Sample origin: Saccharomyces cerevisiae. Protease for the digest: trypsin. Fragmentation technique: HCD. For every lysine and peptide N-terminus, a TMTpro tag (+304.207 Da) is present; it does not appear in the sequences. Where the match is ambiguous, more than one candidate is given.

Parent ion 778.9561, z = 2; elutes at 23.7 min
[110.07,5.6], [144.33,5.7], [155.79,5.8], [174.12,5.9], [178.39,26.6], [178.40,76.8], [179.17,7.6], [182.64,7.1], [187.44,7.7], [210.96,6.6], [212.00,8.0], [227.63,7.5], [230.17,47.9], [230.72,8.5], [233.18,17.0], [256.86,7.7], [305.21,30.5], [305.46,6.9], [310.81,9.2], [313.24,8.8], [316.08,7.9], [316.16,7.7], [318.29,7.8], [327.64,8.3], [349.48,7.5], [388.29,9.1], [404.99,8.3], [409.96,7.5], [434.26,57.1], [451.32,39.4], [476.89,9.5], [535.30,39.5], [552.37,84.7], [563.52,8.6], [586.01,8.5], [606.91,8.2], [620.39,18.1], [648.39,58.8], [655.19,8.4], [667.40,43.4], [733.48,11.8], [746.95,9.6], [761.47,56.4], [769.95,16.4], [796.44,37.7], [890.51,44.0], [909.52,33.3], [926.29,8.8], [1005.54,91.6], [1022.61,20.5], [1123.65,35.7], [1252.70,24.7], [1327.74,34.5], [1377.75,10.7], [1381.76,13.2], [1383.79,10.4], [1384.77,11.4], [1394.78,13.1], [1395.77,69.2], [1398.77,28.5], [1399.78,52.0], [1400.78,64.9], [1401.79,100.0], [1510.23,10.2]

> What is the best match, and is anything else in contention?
{"ETLLEDTK": "99%"}

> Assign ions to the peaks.
y1 = 451.32, y2 = 552.37, y3 = 667.40, y4 = 796.44, y5 = 909.52, y6 = 1022.61, y7 = 1123.65, b1 = 434.26, b2 = 535.30, b3 = 648.39, b4 = 761.47, b5 = 890.51, b6 = 1005.54, a3 = 620.39, a4 = 733.48, prec-H2O++ = 769.95, tag ion = 305.21